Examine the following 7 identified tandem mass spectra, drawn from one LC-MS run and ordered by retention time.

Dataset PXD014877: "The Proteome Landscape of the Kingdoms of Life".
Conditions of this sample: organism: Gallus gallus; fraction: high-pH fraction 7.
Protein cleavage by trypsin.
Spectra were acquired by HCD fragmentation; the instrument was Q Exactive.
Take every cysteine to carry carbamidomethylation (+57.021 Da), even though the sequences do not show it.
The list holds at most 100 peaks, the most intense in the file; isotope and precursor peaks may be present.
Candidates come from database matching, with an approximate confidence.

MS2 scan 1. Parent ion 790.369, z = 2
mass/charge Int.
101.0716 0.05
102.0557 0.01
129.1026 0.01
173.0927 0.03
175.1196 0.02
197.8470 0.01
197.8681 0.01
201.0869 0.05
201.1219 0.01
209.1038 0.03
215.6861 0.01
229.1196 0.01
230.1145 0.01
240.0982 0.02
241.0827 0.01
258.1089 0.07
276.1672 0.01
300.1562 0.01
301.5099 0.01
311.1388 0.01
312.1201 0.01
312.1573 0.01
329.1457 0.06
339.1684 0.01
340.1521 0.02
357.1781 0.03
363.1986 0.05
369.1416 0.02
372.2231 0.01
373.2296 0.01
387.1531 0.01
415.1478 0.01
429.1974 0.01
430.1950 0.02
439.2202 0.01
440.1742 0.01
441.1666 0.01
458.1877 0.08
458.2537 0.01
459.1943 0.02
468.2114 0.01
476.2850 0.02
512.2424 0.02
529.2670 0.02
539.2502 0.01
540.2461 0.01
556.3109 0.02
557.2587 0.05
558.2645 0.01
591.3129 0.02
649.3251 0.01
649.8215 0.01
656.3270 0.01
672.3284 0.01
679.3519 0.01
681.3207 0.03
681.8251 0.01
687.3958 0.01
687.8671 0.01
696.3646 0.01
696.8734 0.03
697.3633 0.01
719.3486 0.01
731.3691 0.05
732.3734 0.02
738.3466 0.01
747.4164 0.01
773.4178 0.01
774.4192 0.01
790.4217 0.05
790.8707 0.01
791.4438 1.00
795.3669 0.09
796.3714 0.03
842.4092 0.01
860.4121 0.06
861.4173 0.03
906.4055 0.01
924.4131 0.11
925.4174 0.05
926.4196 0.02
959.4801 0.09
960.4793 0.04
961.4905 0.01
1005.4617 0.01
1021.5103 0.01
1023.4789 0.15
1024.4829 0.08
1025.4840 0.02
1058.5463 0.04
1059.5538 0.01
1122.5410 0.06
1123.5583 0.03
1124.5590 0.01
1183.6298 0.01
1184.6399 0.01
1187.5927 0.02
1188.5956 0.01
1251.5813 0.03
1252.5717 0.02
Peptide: AEQEVVEGM(ox)DISTR (prob. 99%)
Monoisotopic mass: 1578.7196 Da
Backbone bonds with an ion: 12 of 13
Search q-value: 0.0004
Protein: Zinc finger MYND-type containing 8 (ZMYND8, A0A8V1A2C7)
Assignments: 175.1196 is y1, 276.1672 is y2, 363.1986 is y3, 476.2850 is y4, 591.3129 is y5, 738.3466 is y6, 795.3669 is y7, 924.4131 is y8, 1023.4789 is y9, 512.2424 is y9++, 1122.5410 is y10, 1251.5813 is y11, 201.0869 is b2, 329.1457 is b3, 458.1877 is b4, 557.2587 is b5, 656.3270 is b6, 731.3691 is y7-CH4SO, 860.4121 is y8-CH4SO, 906.4055 is y8-H2O, 959.4801 is y9-CH4SO, 1005.4617 is y9-H2O, 1058.5463 is y10-CH4SO, 1187.5927 is y11-CH4SO, 681.3207 is y12-H2O++, 311.1388 is b3-H2O, 312.1201 is b3-NH3, 440.1742 is b4-H2O, 441.1666 is b4-NH3, 539.2502 is b5-H2O, 173.0927 is a2, 430.1950 is a4, 201.1219 is IS internal, 229.1196 is EV internal, 230.1145 is EQ-CO internal, 240.0982 is EQ-H2O internal, 258.1089 is EQ internal, 339.1684 is QEV-H2O internal, 357.1781 is QEV internal, 369.1416 is EQE-H2O internal, 387.1531 is EQE internal, 101.0716 is imm(Q), 102.0557 is imm(E), 459.1943 is b4 isotope, 558.2645 is b5 isotope, 681.8251 is y12-H2O++ isotope, 732.3734 is y7-CH4SO isotope, 796.3714 is y7 isotope, 861.4173 is y8-CH4SO isotope, 925.4174 is y8 isotope, 926.4196 is y8 2nd isotope, 960.4793 is y9-CH4SO isotope, 961.4905 is y9-CH4SO 2nd isotope, 1024.4829 is y9 isotope, 1025.4840 is y9 2nd isotope, 1059.5538 is y10-CH4SO isotope, 1188.5956 is y11-CH4SO isotope

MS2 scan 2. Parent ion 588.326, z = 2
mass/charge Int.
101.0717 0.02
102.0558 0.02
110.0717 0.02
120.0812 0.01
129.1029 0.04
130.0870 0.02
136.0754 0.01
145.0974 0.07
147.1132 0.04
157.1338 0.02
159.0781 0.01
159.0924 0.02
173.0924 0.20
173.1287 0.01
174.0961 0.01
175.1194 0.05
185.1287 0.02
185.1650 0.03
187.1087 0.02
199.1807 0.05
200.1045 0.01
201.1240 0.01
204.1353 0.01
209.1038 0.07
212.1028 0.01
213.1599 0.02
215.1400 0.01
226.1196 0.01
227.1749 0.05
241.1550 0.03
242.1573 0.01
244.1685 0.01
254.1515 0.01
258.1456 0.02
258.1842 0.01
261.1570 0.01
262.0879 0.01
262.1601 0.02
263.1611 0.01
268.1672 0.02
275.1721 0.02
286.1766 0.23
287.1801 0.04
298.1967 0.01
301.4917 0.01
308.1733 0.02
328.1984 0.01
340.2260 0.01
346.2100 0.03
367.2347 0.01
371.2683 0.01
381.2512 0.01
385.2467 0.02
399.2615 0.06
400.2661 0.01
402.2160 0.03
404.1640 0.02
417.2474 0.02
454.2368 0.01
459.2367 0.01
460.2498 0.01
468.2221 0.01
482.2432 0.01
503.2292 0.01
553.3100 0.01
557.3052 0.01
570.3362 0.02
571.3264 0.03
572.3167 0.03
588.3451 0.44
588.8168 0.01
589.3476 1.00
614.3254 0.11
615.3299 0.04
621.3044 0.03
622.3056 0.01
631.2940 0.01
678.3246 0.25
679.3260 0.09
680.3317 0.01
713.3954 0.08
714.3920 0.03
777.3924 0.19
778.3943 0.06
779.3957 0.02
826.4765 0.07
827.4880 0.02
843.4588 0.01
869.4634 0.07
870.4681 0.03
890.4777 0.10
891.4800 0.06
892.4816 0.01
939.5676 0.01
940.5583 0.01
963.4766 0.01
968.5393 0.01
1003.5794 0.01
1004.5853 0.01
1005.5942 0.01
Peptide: TAILVGGM(ox)AAQK (prob. 99%)
Monoisotopic mass: 1174.6380 Da
Backbone bonds with an ion: 9 of 11
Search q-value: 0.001
Protein: ATP-dependent RNA helicase (DDX24, A0A8V0Z289)
Assignments: 147.1132 is y1, 275.1721 is y2, 346.2100 is y3, 417.2474 is y4, 621.3044 is y6, 678.3246 is y7, 777.3924 is y8, 890.4777 is y9, 173.0924 is b2, 286.1766 is b3, 399.2615 is b4, 129.1029 is y1-H2O, 130.0870 is y1-NH3, 258.1456 is y2-NH3, 328.1984 is y3-H2O, 557.3052 is y6-CH4SO, 614.3254 is y7-CH4SO, 713.3954 is y8-CH4SO, 826.4765 is y9-CH4SO, 939.5676 is y10-CH4SO, 268.1672 is b3-H2O, 381.2512 is b4-H2O, 145.0974 is a2, 258.1842 is a3, 371.2683 is a4, 157.1338 is AI-CO internal, 185.1287 is AI internal, 185.1650 is LV-CO internal, 199.1807 is IL-CO internal, 200.1045 is AQ internal, 213.1599 is LV internal, 227.1749 is IL internal, 262.0879 is GGM(ox) internal, 101.0717 is imm(Q), 174.0961 is b2 isotope, 287.1801 is b3 isotope, 400.2661 is b4 isotope, 615.3299 is y7-CH4SO isotope, 622.3056 is y6 isotope, 679.3260 is y7 isotope, 680.3317 is y7 2nd isotope, 778.3943 is y8 isotope, 779.3957 is y8 2nd isotope, 891.4800 is y9 isotope, 892.4816 is y9 2nd isotope

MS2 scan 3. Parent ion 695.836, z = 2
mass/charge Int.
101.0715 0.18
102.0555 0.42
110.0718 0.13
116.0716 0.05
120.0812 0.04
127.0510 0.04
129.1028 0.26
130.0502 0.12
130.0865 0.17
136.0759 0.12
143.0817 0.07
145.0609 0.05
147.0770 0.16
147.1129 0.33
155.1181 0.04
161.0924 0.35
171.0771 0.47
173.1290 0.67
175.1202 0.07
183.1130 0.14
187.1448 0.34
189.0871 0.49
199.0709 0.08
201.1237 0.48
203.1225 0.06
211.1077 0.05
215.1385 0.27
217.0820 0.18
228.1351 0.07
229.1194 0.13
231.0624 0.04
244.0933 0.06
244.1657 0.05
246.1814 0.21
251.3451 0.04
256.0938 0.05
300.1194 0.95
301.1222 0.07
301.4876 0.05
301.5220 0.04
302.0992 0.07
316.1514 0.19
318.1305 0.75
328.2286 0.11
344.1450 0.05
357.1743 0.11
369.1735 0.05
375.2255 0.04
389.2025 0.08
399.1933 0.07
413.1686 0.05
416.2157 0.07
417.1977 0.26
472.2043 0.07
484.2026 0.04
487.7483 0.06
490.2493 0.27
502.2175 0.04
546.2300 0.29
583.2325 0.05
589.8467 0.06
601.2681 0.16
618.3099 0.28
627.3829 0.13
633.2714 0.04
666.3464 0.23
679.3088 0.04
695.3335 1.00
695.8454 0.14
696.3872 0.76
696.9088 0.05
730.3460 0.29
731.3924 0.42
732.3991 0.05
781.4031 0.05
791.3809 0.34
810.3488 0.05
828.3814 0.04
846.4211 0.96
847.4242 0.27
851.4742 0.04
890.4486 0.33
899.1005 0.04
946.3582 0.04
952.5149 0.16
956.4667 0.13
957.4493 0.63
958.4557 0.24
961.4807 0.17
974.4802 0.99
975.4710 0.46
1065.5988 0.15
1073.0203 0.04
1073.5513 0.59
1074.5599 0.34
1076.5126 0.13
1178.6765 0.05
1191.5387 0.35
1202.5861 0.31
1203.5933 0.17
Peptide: TSEVQDLQDEVK (prob. 99%)
Monoisotopic mass: 1389.6624 Da
Backbone bonds with an ion: 10 of 11
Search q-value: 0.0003
Assignments: 147.1129 is y1, 246.1814 is y2, 375.2255 is y3, 490.2493 is y4, 618.3099 is y5, 731.3924 is y6, 846.4211 is y7, 974.4802 is y8, 487.7483 is y8++, 1073.5513 is y9, 1202.5861 is y10, 189.0871 is b2, 318.1305 is b3, 417.1977 is b4, 129.1028 is y1-H2O, 130.0865 is y1-NH3, 956.4667 is y8-H2O, 957.4493 is y8-NH3, 171.0771 is b2-H2O, 300.1194 is b3-H2O, 399.1933 is b4-H2O, 161.0924 is a2, 389.2025 is a4, 199.0709 is SE-H2O internal, 201.1237 is EV-CO internal, 211.1077 is EV-H2O internal, 217.0820 is SE internal, 228.1351 is VQ internal, 229.1194 is EV internal, 244.0933 is QD internal, 316.1514 is SEV internal, 344.1450 is DEV internal, 357.1743 is EVQ internal, 472.2043 is EVQD internal, 101.0715 is imm(Q), 102.0555 is imm(E), 301.1222 is b3-H2O isotope, 732.3991 is y6 isotope, 847.4242 is y7 isotope, 958.4557 is y8-NH3 isotope, 1074.5599 is y9 isotope, 1203.5933 is y10 isotope

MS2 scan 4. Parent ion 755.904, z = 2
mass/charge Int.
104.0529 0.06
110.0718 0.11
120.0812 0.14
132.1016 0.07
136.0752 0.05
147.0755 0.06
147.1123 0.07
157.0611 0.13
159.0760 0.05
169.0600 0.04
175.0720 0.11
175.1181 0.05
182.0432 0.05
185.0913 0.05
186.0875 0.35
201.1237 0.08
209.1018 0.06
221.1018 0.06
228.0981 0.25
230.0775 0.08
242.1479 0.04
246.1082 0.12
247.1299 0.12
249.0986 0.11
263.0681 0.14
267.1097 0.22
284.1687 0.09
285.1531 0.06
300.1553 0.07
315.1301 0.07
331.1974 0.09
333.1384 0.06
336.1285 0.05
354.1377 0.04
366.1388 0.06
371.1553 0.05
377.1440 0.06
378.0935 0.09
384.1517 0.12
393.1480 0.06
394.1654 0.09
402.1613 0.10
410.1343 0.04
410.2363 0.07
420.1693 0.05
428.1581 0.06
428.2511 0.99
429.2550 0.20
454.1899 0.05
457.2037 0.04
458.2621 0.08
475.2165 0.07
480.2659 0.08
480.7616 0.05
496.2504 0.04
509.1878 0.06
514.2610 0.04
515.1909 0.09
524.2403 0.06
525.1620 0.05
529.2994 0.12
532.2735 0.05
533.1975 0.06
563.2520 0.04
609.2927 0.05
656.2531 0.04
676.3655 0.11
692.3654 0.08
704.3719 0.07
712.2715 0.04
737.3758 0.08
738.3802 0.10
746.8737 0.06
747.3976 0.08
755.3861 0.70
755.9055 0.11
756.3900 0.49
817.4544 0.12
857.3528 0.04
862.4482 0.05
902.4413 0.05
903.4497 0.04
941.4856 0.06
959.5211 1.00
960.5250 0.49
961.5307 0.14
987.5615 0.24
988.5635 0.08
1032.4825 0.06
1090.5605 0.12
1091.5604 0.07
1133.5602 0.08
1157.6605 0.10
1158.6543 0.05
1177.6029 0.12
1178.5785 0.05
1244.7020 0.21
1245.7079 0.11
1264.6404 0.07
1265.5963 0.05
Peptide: EHSGIGILTLNNSR (prob. 99%)
Monoisotopic mass: 1509.7900 Da
Backbone bonds with an ion: 6 of 13
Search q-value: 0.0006
Protein: Ethylmalonyl-CoA decarboxylase (ECHDC1, F1NB38)
Assignments: 175.1181 is y1, 704.3719 is y6, 817.4544 is y7, 987.5615 is y9, 1157.6605 is y11, 1244.7020 is y12, 267.1097 is b2, 354.1377 is b3, 524.2403 is b5, 249.0986 is b2-H2O, 336.1285 is b3-H2O, 393.1480 is b4-H2O, 563.2520 is b6-H2O, 496.2504 is a5, 747.3976 is precursor-NH3++, 755.9055 is precursor++, 110.0718 is imm(H), 988.5635 is y9 isotope, 1158.6543 is y11 isotope, 1245.7079 is y12 isotope
Likely also present: SSASSMPSVFTPPSK (2+, m/z 755.37): 147.1123 is y1, 175.0720 is b2, 246.1082 is b3, 331.1974 is y3, 428.2511 is y4, 529.2994 is y5, 676.3655 is y6, 959.5211 is y9, 1090.5605 is y10, 1177.6029 is y11

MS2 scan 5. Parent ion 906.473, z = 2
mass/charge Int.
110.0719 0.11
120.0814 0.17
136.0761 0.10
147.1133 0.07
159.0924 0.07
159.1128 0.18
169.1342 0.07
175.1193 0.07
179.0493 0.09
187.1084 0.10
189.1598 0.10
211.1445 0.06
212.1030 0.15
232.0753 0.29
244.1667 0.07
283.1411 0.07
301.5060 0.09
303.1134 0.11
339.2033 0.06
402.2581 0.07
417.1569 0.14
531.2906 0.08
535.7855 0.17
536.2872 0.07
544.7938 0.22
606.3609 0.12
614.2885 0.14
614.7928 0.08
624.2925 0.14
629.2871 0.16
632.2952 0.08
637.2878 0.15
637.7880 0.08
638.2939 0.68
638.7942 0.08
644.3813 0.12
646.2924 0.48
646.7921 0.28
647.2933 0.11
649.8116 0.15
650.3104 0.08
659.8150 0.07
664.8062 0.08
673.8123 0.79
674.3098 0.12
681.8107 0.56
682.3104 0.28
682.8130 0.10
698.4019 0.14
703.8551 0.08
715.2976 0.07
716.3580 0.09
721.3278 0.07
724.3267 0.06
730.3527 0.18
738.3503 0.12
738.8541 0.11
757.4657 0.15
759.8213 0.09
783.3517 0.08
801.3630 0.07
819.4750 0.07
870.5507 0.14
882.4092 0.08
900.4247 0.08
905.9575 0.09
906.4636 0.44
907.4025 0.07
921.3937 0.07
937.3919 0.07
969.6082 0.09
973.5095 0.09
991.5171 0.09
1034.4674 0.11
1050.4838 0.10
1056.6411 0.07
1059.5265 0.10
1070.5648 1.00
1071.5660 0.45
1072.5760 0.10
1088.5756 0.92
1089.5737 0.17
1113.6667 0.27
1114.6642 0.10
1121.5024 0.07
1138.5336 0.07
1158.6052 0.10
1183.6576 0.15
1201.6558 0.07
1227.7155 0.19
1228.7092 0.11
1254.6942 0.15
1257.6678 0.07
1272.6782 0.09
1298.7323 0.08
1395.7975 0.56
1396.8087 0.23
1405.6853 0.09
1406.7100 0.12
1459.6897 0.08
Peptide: ACANPANGSVILLENLR (prob. 99%)
Monoisotopic mass: 1810.9360 Da
Backbone bonds with an ion: 13 of 16
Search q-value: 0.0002
Protein: Phosphoglycerate kinase (PGK, P51903)
Assignments: 175.1193 is y1, 531.2906 is y4, 644.3813 is y5, 757.4657 is y6, 870.5507 is y7, 969.6082 is y8, 1056.6411 is y9, 1113.6667 is y10, 1227.7155 is y11, 1298.7323 is y12, 1395.7975 is y13, 698.4019 is y13++, 232.0753 is b2, 303.1134 is b3, 417.1569 is b4, 1114.6642 is y10 isotope, 1228.7092 is y11 isotope, 1396.8087 is y13 isotope

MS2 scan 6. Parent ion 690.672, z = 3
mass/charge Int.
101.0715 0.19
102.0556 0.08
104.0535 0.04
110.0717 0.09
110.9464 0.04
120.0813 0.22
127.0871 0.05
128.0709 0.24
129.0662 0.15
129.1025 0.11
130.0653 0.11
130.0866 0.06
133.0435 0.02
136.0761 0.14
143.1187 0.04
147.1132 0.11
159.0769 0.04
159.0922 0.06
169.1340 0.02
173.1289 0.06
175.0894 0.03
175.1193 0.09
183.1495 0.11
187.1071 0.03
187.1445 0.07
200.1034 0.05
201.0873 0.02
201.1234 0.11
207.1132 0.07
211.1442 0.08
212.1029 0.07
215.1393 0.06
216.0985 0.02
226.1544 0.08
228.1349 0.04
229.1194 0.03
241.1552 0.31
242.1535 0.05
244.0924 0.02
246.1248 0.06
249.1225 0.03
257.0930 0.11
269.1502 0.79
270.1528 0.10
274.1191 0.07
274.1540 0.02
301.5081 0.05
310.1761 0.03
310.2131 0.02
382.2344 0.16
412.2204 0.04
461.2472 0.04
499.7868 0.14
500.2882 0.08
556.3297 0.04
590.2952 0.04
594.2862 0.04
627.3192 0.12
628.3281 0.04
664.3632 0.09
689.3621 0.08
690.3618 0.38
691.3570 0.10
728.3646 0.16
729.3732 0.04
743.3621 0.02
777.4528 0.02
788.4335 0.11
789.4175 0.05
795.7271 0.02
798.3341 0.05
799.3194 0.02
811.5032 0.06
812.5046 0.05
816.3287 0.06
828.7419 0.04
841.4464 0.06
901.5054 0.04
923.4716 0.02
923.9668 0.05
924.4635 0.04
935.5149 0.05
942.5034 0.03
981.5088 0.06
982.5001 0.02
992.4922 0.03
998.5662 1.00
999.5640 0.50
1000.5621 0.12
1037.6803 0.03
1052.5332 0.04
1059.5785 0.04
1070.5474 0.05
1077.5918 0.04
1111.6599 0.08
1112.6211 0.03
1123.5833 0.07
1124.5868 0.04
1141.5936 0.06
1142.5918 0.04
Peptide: GAEDDLNTIAAGTLTGM(ox)LYK (prob. 99%)
Monoisotopic mass: 2068.9987 Da
Backbone bonds with an ion: 10 of 19
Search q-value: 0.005
Protein: Mitochondrial import inner membrane translocase subunit TIM23 (TIMM23B, E1BR29)
Assignments: 147.1132 is y1, 310.1761 is y2, 627.3192 is y5, 728.3646 is y6, 841.4464 is y7, 942.5034 is y8, 1070.5474 is y10, 1141.5936 is y11, 129.0662 is b2, 816.3287 is b8, 129.1025 is y1-H2O, 130.0866 is y1-NH3, 664.3632 is y6-CH4SO, 777.4528 is y7-CH4SO, 412.2204 is y7-H2O++, 935.5149 is y9-CH4SO, 981.5088 is y9-H2O, 982.5001 is y9-NH3, 1052.5332 is y10-H2O, 1077.5918 is y11-CH4SO, 1123.5833 is y11-H2O, 798.3341 is b8-H2O, 799.3194 is b8-NH3, 101.0715 is a2, 200.1034 is AAG internal, 102.0556 is imm(E), 104.0535 is imm(M), 136.0761 is imm(Y), 628.3281 is y5 isotope, 729.3732 is y6 isotope, 1124.5868 is y11-H2O isotope, 1142.5918 is y11 isotope

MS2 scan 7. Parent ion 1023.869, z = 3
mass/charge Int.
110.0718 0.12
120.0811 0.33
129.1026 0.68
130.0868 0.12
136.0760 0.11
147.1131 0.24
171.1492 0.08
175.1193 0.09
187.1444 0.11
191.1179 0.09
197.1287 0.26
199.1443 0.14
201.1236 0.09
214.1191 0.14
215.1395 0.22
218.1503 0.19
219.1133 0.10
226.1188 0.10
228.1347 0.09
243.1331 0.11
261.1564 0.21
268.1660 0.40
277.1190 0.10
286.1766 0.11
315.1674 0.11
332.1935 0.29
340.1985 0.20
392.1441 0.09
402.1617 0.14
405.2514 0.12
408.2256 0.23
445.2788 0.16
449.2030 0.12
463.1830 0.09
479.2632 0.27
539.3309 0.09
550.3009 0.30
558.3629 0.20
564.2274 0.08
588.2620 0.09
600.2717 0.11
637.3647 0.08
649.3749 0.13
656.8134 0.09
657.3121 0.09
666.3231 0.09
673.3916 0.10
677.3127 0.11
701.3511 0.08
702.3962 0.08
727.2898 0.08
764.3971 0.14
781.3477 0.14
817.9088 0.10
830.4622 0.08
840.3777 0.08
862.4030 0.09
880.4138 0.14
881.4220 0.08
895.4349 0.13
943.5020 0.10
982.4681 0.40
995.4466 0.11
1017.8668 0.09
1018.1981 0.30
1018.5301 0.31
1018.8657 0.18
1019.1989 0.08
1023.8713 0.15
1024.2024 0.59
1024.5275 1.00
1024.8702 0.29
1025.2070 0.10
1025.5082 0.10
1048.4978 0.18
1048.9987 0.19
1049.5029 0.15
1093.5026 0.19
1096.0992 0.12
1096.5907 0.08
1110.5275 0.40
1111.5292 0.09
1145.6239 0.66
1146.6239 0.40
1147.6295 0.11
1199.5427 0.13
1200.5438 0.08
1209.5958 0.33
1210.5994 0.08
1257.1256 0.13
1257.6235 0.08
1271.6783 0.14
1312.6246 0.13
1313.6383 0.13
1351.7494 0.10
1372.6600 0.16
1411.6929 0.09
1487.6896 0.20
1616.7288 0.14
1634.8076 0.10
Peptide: ELASQHDVDGFLVGGASLKPEFVDIINAK (prob. 99%)
Monoisotopic mass: 3068.5819 Da
Backbone bonds with an ion: 16 of 28
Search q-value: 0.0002
Protein: Triosephosphate isomerase (TPI1, P00940)
Assignments: 147.1131 is y1, 218.1503 is y2, 332.1935 is y3, 445.2788 is y4, 558.3629 is y5, 673.3916 is y6, 1145.6239 is y10, 637.3647 is y11++, 243.1331 is b2, 666.3231 is b6, 781.3477 is b7, 880.4138 is b8, 995.4466 is b9, 1199.5427 is b11, 600.2717 is b11++, 1312.6246 is b12, 656.8134 is b12++, 1411.6929 is b13, 129.1026 is y1-H2O, 130.0868 is y1-NH3, 201.1236 is y2-NH3, 315.1674 is y3-NH3, 862.4030 is b8-H2O, 215.1395 is a2, 286.1766 is a3, 1017.8668 is precursor-H2O+++, 1018.1981 is precursor-NH3+++, 1023.8713 is precursor+++, 214.1191 is VGG internal, 701.3511 is PEFVDI internal, 110.0718 is imm(H), 120.0811 is imm(F), 657.3121 is b12++ isotope, 881.4220 is b8 isotope, 1018.5301 is precursor-NH3+++ isotope, 1018.8657 is precursor-NH3+++ 2nd isotope, 1019.1989 is precursor-NH3+++ 3rd isotope, 1146.6239 is y10 isotope, 1147.6295 is y10 2nd isotope, 1200.5438 is b11 isotope, 1313.6383 is b12 isotope